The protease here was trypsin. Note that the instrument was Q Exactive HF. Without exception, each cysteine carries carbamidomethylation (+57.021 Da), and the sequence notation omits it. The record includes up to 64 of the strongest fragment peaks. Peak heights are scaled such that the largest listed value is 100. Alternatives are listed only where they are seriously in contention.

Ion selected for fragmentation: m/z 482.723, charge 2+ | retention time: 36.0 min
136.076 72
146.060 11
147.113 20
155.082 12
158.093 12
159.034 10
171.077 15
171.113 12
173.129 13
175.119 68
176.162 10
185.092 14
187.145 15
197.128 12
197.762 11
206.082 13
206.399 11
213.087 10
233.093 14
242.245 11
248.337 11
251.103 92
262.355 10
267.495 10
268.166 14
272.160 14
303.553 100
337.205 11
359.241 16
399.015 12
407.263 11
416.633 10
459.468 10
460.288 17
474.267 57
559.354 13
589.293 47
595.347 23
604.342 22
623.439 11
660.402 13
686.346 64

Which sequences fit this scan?
#1 DYPDDAIR - confident

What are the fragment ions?
m/z 175.12: y1
m/z 359.24: y3
m/z 474.27: y4
m/z 589.29: y5
m/z 686.35: y6
m/z 158.09: y1-NH3
m/z 251.10: a2
m/z 185.09: internal-PD-CO
m/z 213.09: internal-PD
m/z 136.08: immonium Y

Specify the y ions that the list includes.
y1, y3, y4, y5 and y6.

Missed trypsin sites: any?
None were missed.

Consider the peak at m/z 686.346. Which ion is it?
The signal at m/z 686.346 is annotated y6: the last 6 residues (PDDAIR), charge 1+.